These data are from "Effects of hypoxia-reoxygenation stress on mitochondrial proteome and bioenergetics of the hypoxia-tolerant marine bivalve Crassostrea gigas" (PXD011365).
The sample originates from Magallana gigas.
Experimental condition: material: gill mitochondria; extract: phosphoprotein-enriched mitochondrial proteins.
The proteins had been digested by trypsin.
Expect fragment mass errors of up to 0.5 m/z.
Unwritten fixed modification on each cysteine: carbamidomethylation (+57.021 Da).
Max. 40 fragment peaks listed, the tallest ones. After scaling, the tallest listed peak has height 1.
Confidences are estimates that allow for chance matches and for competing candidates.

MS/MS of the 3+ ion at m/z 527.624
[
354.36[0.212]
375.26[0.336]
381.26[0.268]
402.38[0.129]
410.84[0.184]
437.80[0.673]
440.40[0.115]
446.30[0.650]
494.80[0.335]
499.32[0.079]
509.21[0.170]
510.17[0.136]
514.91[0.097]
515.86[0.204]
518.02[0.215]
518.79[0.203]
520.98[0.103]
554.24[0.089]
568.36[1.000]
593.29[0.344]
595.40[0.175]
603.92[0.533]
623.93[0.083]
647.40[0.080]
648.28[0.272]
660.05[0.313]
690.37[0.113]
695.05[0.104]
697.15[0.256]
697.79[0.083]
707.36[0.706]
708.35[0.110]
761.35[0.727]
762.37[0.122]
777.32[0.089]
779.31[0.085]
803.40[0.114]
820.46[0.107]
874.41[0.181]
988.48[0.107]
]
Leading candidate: HPQADVLINFASLR
Est. probability: 0.99
PTMs: none | Monoisotopic mass: 1579.8471 Da | Intensity explained: 74% | Cleavages seen: 7 of 13 | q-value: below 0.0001
Explained peaks:
[
354.36[0.212] "y6++"
375.26[0.336] "y3"
381.26[0.268] "b7++"
402.38[0.129] "unassigned"
410.84[0.184] "y7++"
437.80[0.673] "b8++"
440.40[0.115] "unassigned"
446.30[0.650] "y4"
494.80[0.335] "b9++"
499.32[0.079] "unassigned"
509.21[0.170] "unassigned"
510.17[0.136] "unassigned"
514.91[0.097] "unassigned"
515.86[0.204] "unassigned"
518.02[0.215] "unassigned"
518.79[0.203] "unassigned"
520.98[0.103] "unassigned"
554.24[0.089] "unassigned"
568.36[1.000] "b10++"
593.29[0.344] "y5"
595.40[0.175] "unassigned"
603.92[0.533] "b11++"
623.93[0.083] "unassigned"
647.40[0.080] "b12++"
648.28[0.272] "b6"
660.05[0.313] "unassigned"
690.37[0.113] "y6-NH3"
695.05[0.104] "b13-H2O++"
697.15[0.256] "unassigned"
697.79[0.083] "unassigned"
707.36[0.706] "y6"
708.35[0.110] "y6 isotope"
761.35[0.727] "b7"
762.37[0.122] "b7 isotope"
777.32[0.089] "unassigned"
779.31[0.085] "unassigned"
803.40[0.114] "y7-NH3"
820.46[0.107] "y7"
874.41[0.181] "b8"
988.48[0.107] "b9"
]